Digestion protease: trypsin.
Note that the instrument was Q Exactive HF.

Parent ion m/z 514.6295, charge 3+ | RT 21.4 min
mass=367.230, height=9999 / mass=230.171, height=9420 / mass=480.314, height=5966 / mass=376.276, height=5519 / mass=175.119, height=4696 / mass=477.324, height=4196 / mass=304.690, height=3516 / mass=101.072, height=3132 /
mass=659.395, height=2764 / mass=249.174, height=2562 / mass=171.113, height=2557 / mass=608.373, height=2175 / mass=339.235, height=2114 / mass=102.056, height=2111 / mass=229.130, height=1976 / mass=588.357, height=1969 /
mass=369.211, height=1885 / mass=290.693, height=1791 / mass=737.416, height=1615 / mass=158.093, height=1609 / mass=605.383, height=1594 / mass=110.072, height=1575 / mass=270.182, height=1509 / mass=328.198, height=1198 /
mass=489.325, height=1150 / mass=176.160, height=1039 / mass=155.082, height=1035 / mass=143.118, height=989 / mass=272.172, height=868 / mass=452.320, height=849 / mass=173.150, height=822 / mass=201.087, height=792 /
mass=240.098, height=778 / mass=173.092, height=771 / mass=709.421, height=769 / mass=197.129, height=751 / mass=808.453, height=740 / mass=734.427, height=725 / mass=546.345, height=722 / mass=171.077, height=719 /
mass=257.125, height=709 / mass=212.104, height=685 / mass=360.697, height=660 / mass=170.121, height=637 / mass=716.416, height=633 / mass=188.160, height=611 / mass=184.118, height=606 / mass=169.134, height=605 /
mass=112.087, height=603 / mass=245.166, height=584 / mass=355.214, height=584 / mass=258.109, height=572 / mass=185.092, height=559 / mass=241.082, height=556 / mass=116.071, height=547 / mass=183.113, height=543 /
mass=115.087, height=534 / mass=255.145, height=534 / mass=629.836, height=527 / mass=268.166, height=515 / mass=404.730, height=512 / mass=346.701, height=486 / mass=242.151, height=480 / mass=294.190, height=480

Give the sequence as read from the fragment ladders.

In neutral form, the 3+ precursor at m/z 514.6295 has a mass of 1540.867 Da.

The y-ion series, read from the C-terminus, with a start of 19.018 (water plus a proton):
y1 376.276: +357.258 = K(+229.16)
y2 477.324: +101.048 = T
y3 605.383: +128.059 = Q
y4 734.427: +129.044 = E
Subtract the last y ion from the whole peptide (MH+): 807.45 = a stretch that the mass alone does not identify

b ladder, starting at 1.007 for a proton, read from the N-terminus:
b1 367.230: +366.223 = H with the terminal +229.16
b2 480.314: +113.084 = L/I
b3 608.373: +128.059 = Q
b4 737.416: +129.043 = E
b5 808.453: +71.037 = A

Peptide match [+229.1629]-HLQEAEQTK[+229.1629]; calc. mass 1540.862 Da. The steps do not tell L from I, so the letters chosen there are not shown by the ladders.

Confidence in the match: very strong, 99%
Identified fragments: {"y1": 376.276, "y2": 477.324, "y3": 605.383, "y4": 734.427, "b1": 367.230, "b1²⁺": 184.118, "b2": 480.314, "b3": 608.373, "b3²⁺": 304.690, "b4": 737.416, "b4²⁺": 369.211, "b5": 808.453, "b5²⁺": 404.730, "y3-NH3": 588.357, "y3-H2O²⁺": 294.190, "y4-H2O": 716.416, "b4-NH3²⁺": 360.697, "a1": 339.235, "a2": 452.320, "a4": 709.421, "internal EA-CO": 173.092, "internal EA": 201.087, "internal QE-H2O": 240.098, "internal LQ": 242.151, "internal QE": 258.109, "imm. Q": 101.072, "imm. E": 102.056, "imm. H": 110.072, "intact tag": 230.171}